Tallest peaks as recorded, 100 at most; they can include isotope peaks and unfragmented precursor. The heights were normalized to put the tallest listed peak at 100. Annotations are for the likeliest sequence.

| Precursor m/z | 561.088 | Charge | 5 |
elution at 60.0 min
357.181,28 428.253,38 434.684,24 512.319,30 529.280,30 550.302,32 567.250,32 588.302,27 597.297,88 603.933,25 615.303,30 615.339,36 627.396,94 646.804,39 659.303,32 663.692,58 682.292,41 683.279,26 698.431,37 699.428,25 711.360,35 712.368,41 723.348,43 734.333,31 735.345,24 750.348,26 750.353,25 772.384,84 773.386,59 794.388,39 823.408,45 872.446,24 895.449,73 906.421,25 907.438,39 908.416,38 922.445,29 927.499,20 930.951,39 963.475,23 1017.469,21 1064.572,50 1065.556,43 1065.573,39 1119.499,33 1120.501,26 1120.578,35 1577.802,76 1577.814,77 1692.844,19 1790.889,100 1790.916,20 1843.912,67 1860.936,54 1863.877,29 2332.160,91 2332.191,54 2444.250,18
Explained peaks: 357.18 = b3, 428.25 = DIKA internal, 588.30 = y10-H2O++, 597.30 = y10++, 627.40 = y5, 682.29 = b6-H2O, 683.28 = b6-NH3, 698.43 = y6, 699.43 = y6 isotope, 711.36 = y12++, 895.45 = y16++, 922.45 = y17-NH3++, 927.50 = y8, 930.95 = y17++, 1064.57 = y9, 1065.57 = y9 isotope, 1577.80 = y14, 1692.84 = y15, 1843.91 = y17-NH3, 1860.94 = y17, 2332.16 = y21
Candidate peptides:
- LQDLDDIKAPDGVDIEHNDAPGLK(+57.02)R | favoured, 70%
- other | outside chance, 30%
Precursor neutral mass: 2800.404 Da

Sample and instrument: The protease used was trypsin. Instrument: timsTOF HT.